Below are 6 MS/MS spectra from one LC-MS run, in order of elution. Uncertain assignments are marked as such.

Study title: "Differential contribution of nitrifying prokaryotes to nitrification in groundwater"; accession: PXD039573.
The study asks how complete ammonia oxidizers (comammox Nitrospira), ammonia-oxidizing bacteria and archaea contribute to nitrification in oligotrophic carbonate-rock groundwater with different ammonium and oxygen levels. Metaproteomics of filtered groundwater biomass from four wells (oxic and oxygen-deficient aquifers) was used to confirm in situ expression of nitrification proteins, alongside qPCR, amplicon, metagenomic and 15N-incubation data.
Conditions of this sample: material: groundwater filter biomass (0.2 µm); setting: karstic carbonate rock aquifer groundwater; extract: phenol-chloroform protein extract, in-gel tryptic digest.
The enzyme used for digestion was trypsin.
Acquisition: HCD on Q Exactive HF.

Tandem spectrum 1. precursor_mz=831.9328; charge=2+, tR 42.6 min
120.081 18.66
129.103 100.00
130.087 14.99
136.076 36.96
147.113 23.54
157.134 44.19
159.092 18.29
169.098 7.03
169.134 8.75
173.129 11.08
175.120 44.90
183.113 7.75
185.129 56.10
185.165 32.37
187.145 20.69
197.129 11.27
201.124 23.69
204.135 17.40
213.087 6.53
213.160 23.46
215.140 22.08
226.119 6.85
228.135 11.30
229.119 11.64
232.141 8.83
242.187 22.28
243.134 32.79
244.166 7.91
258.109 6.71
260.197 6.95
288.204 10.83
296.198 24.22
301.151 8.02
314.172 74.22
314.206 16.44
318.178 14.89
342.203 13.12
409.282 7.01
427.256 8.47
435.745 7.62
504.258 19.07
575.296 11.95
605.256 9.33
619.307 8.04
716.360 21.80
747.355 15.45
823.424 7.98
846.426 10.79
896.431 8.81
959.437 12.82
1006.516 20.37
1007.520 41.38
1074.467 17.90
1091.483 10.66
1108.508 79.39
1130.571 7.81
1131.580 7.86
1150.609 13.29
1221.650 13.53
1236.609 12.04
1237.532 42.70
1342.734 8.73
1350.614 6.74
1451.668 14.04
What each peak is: no ion series assigned
Putative peptide: none found

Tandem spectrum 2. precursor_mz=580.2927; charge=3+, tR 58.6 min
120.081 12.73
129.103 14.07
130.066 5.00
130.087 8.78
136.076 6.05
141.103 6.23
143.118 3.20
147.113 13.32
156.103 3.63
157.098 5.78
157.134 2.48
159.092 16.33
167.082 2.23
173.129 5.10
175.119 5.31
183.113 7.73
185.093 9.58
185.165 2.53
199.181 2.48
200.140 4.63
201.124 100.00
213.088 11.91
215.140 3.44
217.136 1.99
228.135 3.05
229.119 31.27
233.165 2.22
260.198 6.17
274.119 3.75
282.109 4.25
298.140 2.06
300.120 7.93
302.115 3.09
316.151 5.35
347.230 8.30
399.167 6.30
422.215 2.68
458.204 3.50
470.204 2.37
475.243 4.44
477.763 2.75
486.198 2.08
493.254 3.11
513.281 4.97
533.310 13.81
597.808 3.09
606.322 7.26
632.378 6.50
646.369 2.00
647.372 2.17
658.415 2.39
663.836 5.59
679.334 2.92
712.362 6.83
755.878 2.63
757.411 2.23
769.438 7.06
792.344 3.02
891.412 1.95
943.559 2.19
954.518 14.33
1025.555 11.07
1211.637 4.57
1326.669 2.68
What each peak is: y1-H2O at 129.10 | y1-NH3 at 130.09 | y1 at 147.11 | imm. W at 159.09 | internal PD-CO at 185.09 | a2 at 201.12 | internal PD at 213.09 | b2 at 229.12 | y2 at 260.20 | internal WS at 274.12 | internal DW at 302.12 | y3 at 347.23 | internal PDW at 399.17 | internal GQHV at 422.22 | internal APDW at 470.20 | y8++ at 477.76 | internal PDWS at 486.20 | y4 at 533.31 | y5 at 632.38 | y13++ at 755.88 | y6 at 769.44 | y8 at 954.52
Putative peptide: DLAPDWSGQHVWSLK (confidence 75%); or another sequence or form (confidence 25%)

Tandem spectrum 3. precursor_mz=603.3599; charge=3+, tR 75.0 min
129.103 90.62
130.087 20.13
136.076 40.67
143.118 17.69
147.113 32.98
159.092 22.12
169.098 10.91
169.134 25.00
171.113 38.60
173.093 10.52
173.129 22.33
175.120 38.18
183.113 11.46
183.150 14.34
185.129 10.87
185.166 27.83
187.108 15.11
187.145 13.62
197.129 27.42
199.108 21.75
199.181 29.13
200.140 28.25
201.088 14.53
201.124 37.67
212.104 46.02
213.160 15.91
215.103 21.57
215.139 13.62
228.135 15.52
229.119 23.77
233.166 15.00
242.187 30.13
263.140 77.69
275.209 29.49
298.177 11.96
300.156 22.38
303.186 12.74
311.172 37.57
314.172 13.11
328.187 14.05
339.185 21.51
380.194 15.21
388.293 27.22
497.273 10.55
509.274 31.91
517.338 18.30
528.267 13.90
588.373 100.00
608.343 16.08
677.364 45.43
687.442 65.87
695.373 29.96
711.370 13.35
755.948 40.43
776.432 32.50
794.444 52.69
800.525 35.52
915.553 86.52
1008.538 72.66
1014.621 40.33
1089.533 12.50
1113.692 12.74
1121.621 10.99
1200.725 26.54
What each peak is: no ion series assigned
Putative peptide: none found

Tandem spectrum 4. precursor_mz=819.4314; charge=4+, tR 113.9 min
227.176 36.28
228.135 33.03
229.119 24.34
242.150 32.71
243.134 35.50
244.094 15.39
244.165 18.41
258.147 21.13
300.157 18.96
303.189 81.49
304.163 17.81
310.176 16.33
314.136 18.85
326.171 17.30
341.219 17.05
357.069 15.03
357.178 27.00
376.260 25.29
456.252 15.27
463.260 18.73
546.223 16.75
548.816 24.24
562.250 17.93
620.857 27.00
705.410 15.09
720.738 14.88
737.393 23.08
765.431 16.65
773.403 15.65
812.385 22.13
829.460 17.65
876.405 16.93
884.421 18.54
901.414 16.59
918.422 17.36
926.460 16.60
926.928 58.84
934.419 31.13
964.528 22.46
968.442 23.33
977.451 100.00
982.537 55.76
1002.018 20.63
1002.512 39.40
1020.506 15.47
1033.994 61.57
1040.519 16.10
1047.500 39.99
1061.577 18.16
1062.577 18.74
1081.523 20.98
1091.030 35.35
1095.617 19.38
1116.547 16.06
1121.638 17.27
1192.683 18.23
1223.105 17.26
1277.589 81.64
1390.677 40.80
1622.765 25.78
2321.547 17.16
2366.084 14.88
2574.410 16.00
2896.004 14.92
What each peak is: no ion series assigned
Putative peptide: no reliable match

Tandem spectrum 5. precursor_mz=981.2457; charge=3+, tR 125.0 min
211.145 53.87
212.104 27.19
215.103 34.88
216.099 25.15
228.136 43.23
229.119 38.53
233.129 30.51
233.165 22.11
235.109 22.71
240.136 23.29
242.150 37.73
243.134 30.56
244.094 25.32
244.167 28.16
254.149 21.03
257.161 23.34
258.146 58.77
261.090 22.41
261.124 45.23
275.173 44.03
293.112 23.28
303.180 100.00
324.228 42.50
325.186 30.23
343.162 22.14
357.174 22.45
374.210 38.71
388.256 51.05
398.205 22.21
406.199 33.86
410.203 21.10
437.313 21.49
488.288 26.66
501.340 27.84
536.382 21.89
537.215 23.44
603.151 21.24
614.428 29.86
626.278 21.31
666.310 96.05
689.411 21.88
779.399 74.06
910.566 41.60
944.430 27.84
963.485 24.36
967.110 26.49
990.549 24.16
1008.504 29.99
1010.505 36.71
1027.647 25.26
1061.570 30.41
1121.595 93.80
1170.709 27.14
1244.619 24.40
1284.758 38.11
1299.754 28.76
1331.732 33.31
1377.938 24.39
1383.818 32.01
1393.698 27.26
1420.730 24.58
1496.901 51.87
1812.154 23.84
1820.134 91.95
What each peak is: b2 at 215.10 | y2-H2O at 257.16 | y2-NH3 at 258.15 | y2 at 275.17 | internal IPL at 324.23 | b3-H2O at 325.19 | internal VEQ at 357.17 | internal PYL at 374.21 | y3 at 388.26 | internal LYE at 406.20 | internal IPLI at 437.31 | internal VKPY at 488.29 | y4 at 501.34 | internal PLILV at 536.38 | y5 at 614.43 | internal PYLYE at 666.31 | internal PYLYEI at 779.40 | y16++ at 910.57 | y17++ at 967.11 | b8 at 1008.50 | y9 at 1027.65 | b9 at 1121.60 | y11 at 1284.76 | y22++ at 1299.75 | b11 at 1331.73 | y12 at 1383.82 | y13 at 1496.90 | y16 at 1820.13
Putative peptide: DVKPYLYEIPLILVEQGLDKLIIQK isolated at M+1 (confidence 99%)
Chemical formula: C140H230N30O38
Cleavages seen: 13 of 24
Residues whose order the peaks leave open: D1-V2, P4-E8, P10-L11, E15-Q16, G17-K20, Q24-K25

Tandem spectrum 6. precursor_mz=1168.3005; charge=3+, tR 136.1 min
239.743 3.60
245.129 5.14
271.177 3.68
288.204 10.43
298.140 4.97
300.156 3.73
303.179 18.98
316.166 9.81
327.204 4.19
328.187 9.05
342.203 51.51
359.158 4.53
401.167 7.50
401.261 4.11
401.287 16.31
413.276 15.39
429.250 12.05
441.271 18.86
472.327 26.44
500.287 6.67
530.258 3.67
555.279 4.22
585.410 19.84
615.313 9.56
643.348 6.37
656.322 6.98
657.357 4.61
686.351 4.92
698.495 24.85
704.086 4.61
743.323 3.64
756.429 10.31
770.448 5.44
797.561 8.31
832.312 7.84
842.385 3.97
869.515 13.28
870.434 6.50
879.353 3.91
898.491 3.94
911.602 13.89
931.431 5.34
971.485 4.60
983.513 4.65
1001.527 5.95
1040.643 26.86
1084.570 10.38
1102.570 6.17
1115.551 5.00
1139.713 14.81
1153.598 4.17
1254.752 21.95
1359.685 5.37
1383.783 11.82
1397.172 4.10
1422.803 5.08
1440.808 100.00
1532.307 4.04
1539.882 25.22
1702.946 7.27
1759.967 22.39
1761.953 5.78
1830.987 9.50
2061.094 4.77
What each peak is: internal PF at 245.13 | y2-NH3 at 271.18 | y2 at 288.20 | internal IAD at 300.16 | internal PFA at 316.17 | internal NVL at 327.20 | internal LDV at 328.19 | b3 at 342.20 | internal ADAT at 359.16 | internal VGED at 401.17 | y3 at 401.29 | a4 at 413.28 | internal PFAI at 429.25 | b4 at 441.27 | y4 at 472.33 | internal PFAIA at 500.29 | y5 at 585.41 | internal PFAIAD at 615.31 | y6 at 698.50 | b7 at 756.43 | y14++ at 770.45 | y7 at 797.56 | b8 at 869.52 | y8 at 911.60 | y9 at 1040.64 | y10 at 1139.71 | y11 at 1254.75 | y12 at 1383.78 | y13-H2O at 1422.80 | y13 at 1440.81 | y14 at 1539.88 | y15 at 1702.95 | y16 at 1759.97 | y17 at 1830.99 | y19 at 2061.09
Putative peptide: ILDVPFAIADATTLTEAGYVGEDVENVLLALLR isolated at M+1 (confidence 99%)
Chemical formula: C159H257N37O51
Cleavages seen: 21 of 32
Residues whose order the peaks leave open: I1-D3, P5-A7, A9-L14, T15-E16, L32-R33